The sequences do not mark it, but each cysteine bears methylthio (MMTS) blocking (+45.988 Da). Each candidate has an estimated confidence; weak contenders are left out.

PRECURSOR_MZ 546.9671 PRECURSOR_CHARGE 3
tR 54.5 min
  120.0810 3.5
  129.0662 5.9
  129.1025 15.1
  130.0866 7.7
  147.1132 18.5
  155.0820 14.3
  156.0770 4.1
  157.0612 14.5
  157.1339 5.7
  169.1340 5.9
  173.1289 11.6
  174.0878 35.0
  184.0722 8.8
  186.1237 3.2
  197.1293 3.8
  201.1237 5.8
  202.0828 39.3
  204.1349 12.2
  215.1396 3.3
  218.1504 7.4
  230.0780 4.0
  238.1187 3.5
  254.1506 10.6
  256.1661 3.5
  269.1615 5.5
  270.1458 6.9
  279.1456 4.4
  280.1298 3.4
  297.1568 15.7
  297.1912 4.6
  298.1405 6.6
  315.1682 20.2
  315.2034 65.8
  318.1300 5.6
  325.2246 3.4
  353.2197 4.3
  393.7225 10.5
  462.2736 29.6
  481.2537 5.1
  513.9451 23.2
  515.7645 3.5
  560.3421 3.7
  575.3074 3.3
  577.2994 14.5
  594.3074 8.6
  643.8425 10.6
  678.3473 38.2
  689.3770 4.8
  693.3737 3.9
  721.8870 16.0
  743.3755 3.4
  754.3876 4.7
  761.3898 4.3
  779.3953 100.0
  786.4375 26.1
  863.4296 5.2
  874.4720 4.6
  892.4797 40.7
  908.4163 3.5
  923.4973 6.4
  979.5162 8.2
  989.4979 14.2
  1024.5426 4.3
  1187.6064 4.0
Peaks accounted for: [(129.1025, "y1-H2O"), (130.0866, "y1-NH3"), (147.1132, "y1"), (169.1340, "a2"), (186.1237, "y2-H2O"), (197.1293, "b2"), (204.1349, "y2"), (254.1506, "b3"), (256.1661, "internal GVV"), (315.1682, "internal ASVG"), (325.2246, "a4"), (353.2197, "b4"), (393.7225, "y8²⁺"), (513.9451, "y15³⁺"), (560.3421, "y6"), (594.3074, "y11²⁺"), (643.8425, "y12²⁺"), (693.3737, "y13²⁺"), (721.8870, "y14²⁺"), (786.4375, "y8"), (923.4973, "y9"), (1024.5426, "y10"), (1187.6064, "y11")]
Proposed sequence: VPGVVYTHPEVASVGK, probability 0.99
Chemical formula: C75H119N19O22 | Backbone bonds with an ion: 11 of 15 | Neutral mass: 1637.879 Da

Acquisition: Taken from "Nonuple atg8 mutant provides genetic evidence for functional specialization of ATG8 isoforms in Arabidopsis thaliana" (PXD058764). The sample was prepared from Arabidopsis thaliana. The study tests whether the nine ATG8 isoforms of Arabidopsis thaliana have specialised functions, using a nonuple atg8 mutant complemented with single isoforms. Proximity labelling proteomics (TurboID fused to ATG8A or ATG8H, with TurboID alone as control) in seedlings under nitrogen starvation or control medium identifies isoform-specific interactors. The sample: strain: Col-0; material: seedlings, 7-day-old; extract: streptavidin pull-down of biotinylated proteins, on-bead trypsin digest. Enzymatic digestion was performed using trypsin. Run on Orbitrap Exploris 480, fragmented with HCD.